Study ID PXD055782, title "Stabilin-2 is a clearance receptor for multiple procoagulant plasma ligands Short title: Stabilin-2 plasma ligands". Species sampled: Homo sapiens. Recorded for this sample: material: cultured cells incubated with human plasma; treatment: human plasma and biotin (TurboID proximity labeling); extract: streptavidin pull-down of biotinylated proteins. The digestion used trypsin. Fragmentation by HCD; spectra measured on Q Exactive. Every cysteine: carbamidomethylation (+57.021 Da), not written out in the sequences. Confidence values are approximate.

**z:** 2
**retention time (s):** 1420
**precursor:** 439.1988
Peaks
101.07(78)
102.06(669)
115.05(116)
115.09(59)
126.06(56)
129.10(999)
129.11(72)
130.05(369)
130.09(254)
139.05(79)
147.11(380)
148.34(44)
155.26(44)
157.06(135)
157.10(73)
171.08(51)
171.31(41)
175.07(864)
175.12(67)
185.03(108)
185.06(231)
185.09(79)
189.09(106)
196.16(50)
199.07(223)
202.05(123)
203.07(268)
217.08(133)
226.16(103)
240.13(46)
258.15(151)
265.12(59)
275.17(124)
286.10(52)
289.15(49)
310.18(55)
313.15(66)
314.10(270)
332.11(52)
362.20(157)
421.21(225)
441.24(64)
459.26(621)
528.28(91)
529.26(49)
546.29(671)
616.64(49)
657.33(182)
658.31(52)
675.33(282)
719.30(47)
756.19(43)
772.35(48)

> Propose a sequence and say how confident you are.
DSESPSQK
Probability correct: 0.99

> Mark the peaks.
101.07 imm. Q; 102.06 imm. E; 129.10 y1-18; 130.09 y1-17; 147.11 y1; 157.10 internal-SP-28; 175.07 a2; 185.06 b2-18; 185.09 internal-SP; 189.09 internal-SE-28; 199.07 internal-SE-18; 203.07 b2; 217.08 internal-SE; 258.15 y2-17; 275.17 y2; 313.15 internal-PSQ; 314.10 b3-18; 332.11 b3; 362.20 y3; 441.24 y4-18; 459.26 y4; 528.28 y5-18; 529.26 y5-17; 546.29 y5; 657.33 y6-18; 658.31 y6-17; 675.33 y6